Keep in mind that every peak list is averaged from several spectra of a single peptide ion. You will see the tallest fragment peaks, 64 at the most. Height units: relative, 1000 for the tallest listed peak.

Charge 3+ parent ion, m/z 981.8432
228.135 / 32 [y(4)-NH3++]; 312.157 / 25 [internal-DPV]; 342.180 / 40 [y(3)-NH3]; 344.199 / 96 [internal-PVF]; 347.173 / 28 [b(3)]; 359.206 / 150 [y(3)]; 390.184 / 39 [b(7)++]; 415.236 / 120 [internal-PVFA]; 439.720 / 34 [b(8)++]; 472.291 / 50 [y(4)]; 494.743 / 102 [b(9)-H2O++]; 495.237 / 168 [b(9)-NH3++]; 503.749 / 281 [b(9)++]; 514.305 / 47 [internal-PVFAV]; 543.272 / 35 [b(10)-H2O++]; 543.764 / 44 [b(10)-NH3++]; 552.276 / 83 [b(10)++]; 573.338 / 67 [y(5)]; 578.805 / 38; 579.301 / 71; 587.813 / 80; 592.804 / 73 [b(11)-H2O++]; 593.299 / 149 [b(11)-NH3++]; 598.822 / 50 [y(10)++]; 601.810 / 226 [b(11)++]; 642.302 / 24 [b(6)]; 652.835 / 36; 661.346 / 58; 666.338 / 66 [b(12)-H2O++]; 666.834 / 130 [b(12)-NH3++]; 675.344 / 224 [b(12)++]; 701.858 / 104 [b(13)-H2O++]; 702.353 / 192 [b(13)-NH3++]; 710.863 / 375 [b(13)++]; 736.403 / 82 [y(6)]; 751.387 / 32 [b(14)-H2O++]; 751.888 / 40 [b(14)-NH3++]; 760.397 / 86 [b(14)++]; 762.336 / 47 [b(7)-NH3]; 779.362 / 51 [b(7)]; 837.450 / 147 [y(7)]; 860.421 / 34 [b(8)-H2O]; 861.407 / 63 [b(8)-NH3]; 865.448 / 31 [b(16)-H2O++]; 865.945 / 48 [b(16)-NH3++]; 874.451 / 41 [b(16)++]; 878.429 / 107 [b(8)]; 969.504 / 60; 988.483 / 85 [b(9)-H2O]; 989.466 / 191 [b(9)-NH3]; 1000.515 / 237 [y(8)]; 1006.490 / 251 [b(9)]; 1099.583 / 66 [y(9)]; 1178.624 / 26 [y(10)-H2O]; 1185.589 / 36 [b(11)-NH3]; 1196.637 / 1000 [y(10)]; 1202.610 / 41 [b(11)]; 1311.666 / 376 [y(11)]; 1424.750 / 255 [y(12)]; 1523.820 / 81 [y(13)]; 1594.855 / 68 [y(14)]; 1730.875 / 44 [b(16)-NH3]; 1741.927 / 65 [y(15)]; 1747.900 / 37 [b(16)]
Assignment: QAFHSAHVQPVFAVLDPVYTYTLPSR
Chance of being right: 99%
PTMs: none | Monoisotopic mass: 2942.5079 Da | Matched intensity: 95% | Cleavages seen: 19 of 25 | Residues the ladder does not order: Q1-F3, H4-A6, P24-R26

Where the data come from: The material is from Escherichia coli. Fragmentation technique: HCD.